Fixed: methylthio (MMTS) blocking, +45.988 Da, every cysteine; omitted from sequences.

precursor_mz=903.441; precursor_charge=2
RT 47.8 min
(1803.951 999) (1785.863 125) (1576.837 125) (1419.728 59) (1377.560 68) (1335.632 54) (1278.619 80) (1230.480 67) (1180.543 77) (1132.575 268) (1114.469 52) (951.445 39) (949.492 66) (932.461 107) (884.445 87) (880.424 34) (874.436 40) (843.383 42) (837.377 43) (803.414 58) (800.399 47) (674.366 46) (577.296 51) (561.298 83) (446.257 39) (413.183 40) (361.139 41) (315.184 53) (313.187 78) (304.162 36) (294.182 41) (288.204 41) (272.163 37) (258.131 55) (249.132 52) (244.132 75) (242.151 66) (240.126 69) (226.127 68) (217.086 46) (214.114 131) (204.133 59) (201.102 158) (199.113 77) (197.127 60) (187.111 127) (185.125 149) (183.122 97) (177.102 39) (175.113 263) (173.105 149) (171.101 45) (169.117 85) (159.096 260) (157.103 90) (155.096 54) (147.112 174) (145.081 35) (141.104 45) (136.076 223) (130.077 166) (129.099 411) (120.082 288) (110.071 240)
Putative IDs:
1. AESSGEISIEEIDLEGK: 90%
Chemical formula: C75H124N18O33
Monoisotopic mass: 1804.8578 Da
Intensity explained: 15%
Backbone bonds with an ion: 8 of 16
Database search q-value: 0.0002
From protein: Lamin-B2 (EOD39_20043, A0A444UWK2)
Protein positions: 104-120
Precursor neutral mass: 1804.867 Da
Annotation: y(1)+ at 147.112; y(2)-NH3+ at 187.111; y(2)+ at 204.133; y(4)+ at 446.257; y(5)+ at 561.298; y(6)+ at 674.366; y(7)+ at 803.414; y(8)+ at 932.461; b(11)-H2O+ at 1114.469; y(10)+ at 1132.575

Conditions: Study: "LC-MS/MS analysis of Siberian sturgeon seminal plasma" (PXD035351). Species of origin: Acipenser baerii. Conditions of this sample: material: seminal plasma; treatment: LH-RH injection. Enzymatic digestion was performed using trypsin. The experiment used Orbitrap Exploris 480 as its mass spectrometer.